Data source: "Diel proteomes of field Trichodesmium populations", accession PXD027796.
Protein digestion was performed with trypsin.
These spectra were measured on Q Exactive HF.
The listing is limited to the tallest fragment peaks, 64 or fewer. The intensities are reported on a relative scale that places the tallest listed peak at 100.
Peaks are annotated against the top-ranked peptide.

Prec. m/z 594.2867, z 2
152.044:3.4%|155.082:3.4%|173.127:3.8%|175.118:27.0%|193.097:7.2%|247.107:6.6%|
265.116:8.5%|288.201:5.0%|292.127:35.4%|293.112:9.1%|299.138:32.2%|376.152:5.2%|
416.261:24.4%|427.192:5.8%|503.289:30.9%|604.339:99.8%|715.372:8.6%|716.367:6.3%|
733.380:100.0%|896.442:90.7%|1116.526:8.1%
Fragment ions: y1 +R = 175.118, y2 +L = 288.201, y4 +GA = 416.261, y5 +S = 503.289, y6 +T = 604.339, y7 +E = 733.380, y8 +Y = 896.442, y10 +GY = 1116.526, b3 +AGY = 292.127, y7-H2O = 715.372, int. YE-CO = 265.116, int. YE = 293.112
Putative peptide: AGYYETSGALR (confidence 99%)
Chemical formula: C52H78N14O18 | Precursor mass error: -2.5 ppm | Intensity explained: 86% | Backbone bonds with an ion: 8 of 10 | Neutral mass: 1186.559 Da